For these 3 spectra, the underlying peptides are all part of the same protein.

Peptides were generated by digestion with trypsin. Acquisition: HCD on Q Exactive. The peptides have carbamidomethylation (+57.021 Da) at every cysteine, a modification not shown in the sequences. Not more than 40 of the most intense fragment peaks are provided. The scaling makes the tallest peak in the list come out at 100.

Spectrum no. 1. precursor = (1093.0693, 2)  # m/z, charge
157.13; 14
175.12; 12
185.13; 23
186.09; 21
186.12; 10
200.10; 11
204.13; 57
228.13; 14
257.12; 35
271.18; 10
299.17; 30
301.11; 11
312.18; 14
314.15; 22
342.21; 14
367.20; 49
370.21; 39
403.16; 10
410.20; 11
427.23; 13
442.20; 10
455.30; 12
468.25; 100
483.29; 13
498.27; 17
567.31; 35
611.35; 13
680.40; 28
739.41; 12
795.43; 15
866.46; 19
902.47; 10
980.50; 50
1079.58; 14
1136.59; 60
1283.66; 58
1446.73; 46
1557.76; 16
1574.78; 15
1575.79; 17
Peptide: LAIGGAQQYFGVNADLVTYGK 99%
What each peak is:
204.13  y2
367.20  y3
468.25  y4
567.31  y5
680.40  y6
795.43  y7
866.46  y8
980.50  y9
1079.58  y10
1136.59  y11
1283.66  y12
1446.73  y13
1574.78  y14
185.13  b2
483.29  b6
611.35  b7
739.41  b8
902.47  b9
186.12  y2-18
1557.76  y14-17
157.13  a2
455.30  a6
186.09  int. NA
200.10  int. AQ
228.13  int. IGG
257.12  int. QQ
299.17  int. AIGG
301.11  int. NAD
314.15  int. GGAQ
1575.79  y14 isotope

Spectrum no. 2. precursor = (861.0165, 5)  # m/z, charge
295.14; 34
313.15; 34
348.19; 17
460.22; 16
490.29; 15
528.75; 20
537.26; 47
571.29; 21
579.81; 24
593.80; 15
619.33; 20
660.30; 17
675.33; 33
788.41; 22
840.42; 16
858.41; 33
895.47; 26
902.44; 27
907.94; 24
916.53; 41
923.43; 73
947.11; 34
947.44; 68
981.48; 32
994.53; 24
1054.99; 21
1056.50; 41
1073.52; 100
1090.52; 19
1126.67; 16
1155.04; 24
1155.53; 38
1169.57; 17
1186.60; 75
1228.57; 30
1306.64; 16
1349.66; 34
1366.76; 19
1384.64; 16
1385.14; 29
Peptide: YFNHLLNNGIYIAPSQFEAM[Oxidation]FVSNAHTDKDIDETLEK 99%
What each peak is:
490.29  y4
619.33  y5
1306.64  y11
858.41  y15(2+)
907.94  y16(2+)
981.48  y17(2+)
1054.99  y18(2+)
1090.52  y19(2+)
1155.04  y20(2+)
1228.57  y21(2+)
1384.64  y24(2+)
923.43  y24(3+)
947.11  y25(3+)
675.33  b5
788.41  b6
1073.52  b9
537.26  b9(2+)
1186.60  b10
593.80  b10(2+)
1349.66  b11
1056.50  b9-17
528.75  b9-17(2+)
1169.57  b10-17
295.14  int. PSQ-18
313.15  int. PSQ
348.19  int. YIA
460.22  int. PSQF
660.30  int. PSQFEA
947.44  y25(3+) isotope
1155.53  y20(2+) isotope
1385.14  y24(2+) isotope

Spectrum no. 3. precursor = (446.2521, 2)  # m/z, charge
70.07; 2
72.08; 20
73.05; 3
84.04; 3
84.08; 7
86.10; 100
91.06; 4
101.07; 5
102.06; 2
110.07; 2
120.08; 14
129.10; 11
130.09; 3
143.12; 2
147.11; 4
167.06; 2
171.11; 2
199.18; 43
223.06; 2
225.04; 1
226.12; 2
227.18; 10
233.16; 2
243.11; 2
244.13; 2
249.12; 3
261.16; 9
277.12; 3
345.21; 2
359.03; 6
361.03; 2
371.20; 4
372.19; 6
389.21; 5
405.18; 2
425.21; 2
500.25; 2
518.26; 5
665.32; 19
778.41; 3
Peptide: LLFEQNK 99%
What each peak is:
147.11  y1
261.16  y2
389.21  y3
518.26  y4
665.32  y5
778.41  y6
227.18  b2
129.10  y1-18
130.09  y1-17
244.13  y2-17
371.20  y3-18
372.19  y3-17
500.25  y4-18
199.18  a2
243.11  int. QN
249.12  int. FE-28
277.12  int. FE
405.18  int. FEQ
84.04  imm. E-18
84.08  imm. K-17
86.10  imm. L/I
101.07  imm. Q
102.06  imm. E
120.08  imm. F

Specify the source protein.
Glutamate-1-semialdehyde 2,1-aminomutase (hemL, A3DIF3, Acetivibrio thermocellus).

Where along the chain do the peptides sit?
LLFEQNK (191-197), LAIGGAQQYFGVNADLVTYGK (247-267), YFNHLLNNGIYIAPSQFEAMFVSNAHTDKDIDETLEK (379-415).

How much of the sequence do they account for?
15% (65 of 427 residues).